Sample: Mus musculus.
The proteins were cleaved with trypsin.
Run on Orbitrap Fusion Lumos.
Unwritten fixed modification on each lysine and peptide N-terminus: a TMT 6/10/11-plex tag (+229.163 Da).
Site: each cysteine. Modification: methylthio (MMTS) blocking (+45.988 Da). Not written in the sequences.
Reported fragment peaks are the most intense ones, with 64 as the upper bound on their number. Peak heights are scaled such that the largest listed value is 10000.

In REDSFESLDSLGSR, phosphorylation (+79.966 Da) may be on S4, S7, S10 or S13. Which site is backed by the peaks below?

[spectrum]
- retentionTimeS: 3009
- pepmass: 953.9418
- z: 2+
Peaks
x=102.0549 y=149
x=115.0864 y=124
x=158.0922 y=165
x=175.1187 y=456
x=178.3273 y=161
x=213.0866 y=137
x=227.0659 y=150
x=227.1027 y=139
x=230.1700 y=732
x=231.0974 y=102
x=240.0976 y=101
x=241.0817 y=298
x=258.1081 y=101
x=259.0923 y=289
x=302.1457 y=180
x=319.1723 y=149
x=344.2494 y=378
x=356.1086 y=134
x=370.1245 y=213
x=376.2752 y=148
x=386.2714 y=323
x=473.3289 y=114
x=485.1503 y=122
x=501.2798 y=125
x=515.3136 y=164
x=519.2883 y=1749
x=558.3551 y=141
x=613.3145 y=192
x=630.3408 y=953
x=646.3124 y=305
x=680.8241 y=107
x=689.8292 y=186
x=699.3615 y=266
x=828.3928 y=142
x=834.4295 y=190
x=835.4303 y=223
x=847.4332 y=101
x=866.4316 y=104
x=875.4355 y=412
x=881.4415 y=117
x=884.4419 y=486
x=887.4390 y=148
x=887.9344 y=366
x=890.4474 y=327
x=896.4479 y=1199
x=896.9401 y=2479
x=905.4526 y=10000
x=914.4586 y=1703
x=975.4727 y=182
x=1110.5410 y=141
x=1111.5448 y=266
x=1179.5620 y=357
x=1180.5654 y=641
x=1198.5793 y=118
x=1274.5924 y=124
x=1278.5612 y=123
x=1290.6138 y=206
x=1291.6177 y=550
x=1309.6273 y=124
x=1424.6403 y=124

With the modification at S4, the peptide reads REDS[Phospho]FESLDSLGSR. Agreement with y8 at 834.4295 and y10 at 1110.5410 is found for S4 but not for S7. The observation of y5 at 519.2883, y8 at 834.4295 and y10 at 1110.5410 is consistent with S4 and inconsistent with S10. S4, not S13, is consistent with y3 at 319.1723, y5 at 519.2883 and y8 at 834.4295.

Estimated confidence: very high, 99%
Peak identities: {"y1": 175.1187, "y3": 319.1723, "y5": 519.2883, "y8": 834.4295, "y10": 1110.5410, "b1": 386.2714, "b2": 515.3136, "b3": 630.3408, "y1-17": 158.0922, "y3-17": 302.1457, "y5-18": 501.2798, "y11-98": 1179.5620, "b3-17": 613.3145, "b4-98": 699.3615, "b6-98": 975.4727, "b9-98": 1290.6138, "Imm-E": 102.0549, "intact tag": 230.1700}